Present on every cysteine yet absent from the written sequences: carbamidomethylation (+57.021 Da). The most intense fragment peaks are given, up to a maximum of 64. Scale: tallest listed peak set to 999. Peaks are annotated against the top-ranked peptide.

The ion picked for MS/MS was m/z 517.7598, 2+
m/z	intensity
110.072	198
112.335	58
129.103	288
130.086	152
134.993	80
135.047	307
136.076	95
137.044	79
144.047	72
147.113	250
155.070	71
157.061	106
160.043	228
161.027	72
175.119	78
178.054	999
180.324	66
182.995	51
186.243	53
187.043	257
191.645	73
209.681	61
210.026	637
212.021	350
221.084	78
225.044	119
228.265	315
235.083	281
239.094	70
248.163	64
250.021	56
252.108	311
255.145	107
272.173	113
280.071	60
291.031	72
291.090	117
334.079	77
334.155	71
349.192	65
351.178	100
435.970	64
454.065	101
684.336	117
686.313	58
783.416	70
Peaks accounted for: {"immonium H": 110.072, "y1-18": 129.103, "y1-17": 130.086, "immonium Y": 136.076, "y1": 147.113, "b2-17": 235.083, "b2": 252.108, "b3-17": 334.155, "y3": 349.192, "b3": 351.178, "y6": 684.336, "b6": 686.313, "y7": 783.416}
Candidate: NHVAYTMAK
ID confidence: 0.95
Also possible: n/a
Modified residues: none | Elemental formula: C45H71N13O13S | Observed mass: 1033.505 Da

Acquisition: Species sampled: Temnothorax nylanderi. Peptides were generated by digestion with trypsin. Acquisition details: instrument Q Exactive HF, fragmentation HCD.